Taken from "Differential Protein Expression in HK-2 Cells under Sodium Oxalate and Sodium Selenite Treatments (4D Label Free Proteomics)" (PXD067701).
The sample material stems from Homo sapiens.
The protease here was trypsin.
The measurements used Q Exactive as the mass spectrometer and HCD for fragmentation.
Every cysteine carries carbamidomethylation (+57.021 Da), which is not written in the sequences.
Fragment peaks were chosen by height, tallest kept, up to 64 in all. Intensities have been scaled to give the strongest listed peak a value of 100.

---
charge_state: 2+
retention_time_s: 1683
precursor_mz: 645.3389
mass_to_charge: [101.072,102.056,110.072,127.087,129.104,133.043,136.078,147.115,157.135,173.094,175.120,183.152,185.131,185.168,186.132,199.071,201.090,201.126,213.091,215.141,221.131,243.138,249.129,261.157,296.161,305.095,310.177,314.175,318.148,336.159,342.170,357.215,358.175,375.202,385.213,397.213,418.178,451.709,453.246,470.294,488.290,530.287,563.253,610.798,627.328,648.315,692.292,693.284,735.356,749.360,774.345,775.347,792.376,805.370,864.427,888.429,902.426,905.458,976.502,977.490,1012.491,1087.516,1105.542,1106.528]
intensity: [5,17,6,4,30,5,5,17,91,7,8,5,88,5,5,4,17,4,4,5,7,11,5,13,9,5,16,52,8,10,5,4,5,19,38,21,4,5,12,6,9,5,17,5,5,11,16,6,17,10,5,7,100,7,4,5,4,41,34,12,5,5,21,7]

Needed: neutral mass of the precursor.
Neutral mass: 1288.663 Da; formula: (m/z − 1.00728) × 2.

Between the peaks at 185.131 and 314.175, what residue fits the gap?
Measured gap 129.044 versus residue mass 129.043: a match to glutamate (E).

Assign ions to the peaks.
102.056 → E immonium
129.104 → y1-H2O
133.043 → C(cam) immonium
147.115 → y1
157.135 → a2
173.094 → internal EA-CO
185.131 → b2
201.090 → internal EA
215.141 → internal LE-CO
243.138 → internal LE
261.157 → y2
296.161 → b3-H2O
305.095 → internal GSC
314.175 → b3
357.215 → a4
358.175 → y3-NH3
375.202 → y3
385.213 → b4
418.178 → internal LGSC
488.290 → y4
648.315 → y5
735.356 → y6
775.347 → y7-NH3
792.376 → y7
888.429 → y8-NH3
905.458 → y8
976.502 → y9
1012.491 → b10-NH3
1087.516 → y10-H2O
1105.542 → y10

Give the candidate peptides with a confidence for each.
ALEALGSCLNNK
Confidence: 99%
Close rivals: none

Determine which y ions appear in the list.
y1, y2, y3, y4, y5, y6, y7, y8, y9 and y10.

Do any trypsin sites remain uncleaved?
No.

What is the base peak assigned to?
m/z 792.376 represents y7, namely the last 7 residues (GSCLNNK), charge 1+.